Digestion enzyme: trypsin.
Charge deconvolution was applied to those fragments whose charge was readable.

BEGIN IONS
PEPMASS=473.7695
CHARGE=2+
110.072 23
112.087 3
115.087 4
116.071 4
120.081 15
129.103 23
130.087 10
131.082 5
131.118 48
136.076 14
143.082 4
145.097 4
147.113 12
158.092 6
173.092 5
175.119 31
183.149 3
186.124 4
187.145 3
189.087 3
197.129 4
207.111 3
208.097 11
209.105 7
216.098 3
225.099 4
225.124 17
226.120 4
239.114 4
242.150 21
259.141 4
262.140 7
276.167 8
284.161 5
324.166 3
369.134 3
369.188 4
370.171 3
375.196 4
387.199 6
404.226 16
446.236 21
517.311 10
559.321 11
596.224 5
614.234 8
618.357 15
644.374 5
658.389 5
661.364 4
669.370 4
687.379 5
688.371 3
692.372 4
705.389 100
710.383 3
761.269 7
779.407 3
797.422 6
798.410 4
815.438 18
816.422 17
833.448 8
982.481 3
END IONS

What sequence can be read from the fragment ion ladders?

The precursor at m/z 473.7695, charge 2+, has a neutral mass of 945.524 Da.

The y ladder begins at 19.018 (water plus a proton) and is read from the C-terminus:
y1 175.119: +156.101 = R
y2 276.167: +101.048 = T
y3 404.226: +128.059 = Q
y4 517.311: +113.085 = L/I
y5 618.357: +101.046 = T
y6 705.389: +87.032 = S
y7 833.448: +128.059 = Q
The gap from the last y ion to the whole peptide (MH+) is 113.08, which corresponds to L/I

Matched peptide: LQSTIQTR. Calculated mass: 945.524 Da. Telling L from I takes more than these masses.

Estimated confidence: 99%
Peaks accounted for: 705.389 y6, 175.119 y1, 242.150 b2, 815.438 y7-H2O, 816.422 y7-NH3, 225.124 b2-NH3, 404.226 y3, 618.357 y5, 517.311 y4, 833.448 y7, 276.167 y2, 387.199 y3-NH3, 158.092 y1-NH3, 687.379 y6-H2O, 259.141 y2-NH3, 112.087 R-NH3 immonium, 189.087 internal-ST, 216.098 internal-QS